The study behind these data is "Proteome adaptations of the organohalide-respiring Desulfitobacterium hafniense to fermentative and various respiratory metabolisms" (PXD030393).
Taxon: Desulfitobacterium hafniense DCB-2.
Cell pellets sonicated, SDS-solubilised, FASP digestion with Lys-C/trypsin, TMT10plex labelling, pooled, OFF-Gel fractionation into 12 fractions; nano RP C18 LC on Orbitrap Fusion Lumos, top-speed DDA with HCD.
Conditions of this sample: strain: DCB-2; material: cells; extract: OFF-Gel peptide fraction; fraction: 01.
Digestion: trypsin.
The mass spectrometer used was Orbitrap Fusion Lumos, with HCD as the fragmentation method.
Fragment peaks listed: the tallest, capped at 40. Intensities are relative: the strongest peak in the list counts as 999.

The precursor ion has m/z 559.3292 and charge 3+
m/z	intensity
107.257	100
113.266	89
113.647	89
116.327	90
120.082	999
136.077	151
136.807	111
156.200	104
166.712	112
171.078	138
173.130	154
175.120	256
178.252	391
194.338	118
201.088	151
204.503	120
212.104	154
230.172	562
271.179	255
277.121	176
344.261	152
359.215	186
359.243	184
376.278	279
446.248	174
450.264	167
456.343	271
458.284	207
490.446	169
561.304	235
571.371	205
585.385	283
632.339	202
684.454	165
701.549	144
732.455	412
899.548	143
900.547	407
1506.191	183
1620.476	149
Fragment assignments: 175.120 is y(1); 359.243 is y(3); 561.304 is y(5); 632.339 is y(6); 456.343 is b(2); 571.371 is b(3); 684.454 is b(4); 271.179 is y(2)-NH3; 120.082 is immonium F; 230.172 is whole tag
Proposed peptide: (+229.16)-LLDIFNVADSALR (prob. 99%)
Chemical formula: C73[13C]4H127N18[15N]O22 | Calculated monoisotopic mass: 1674.9508 Da | Share of listed intensity explained: 39% | Bonds covered: 7 of 12 | From protein: Prokaryotic membrane lipoprotein lipid attachment site profile (Dhaf_3107, B8G069) | Residues: 201-213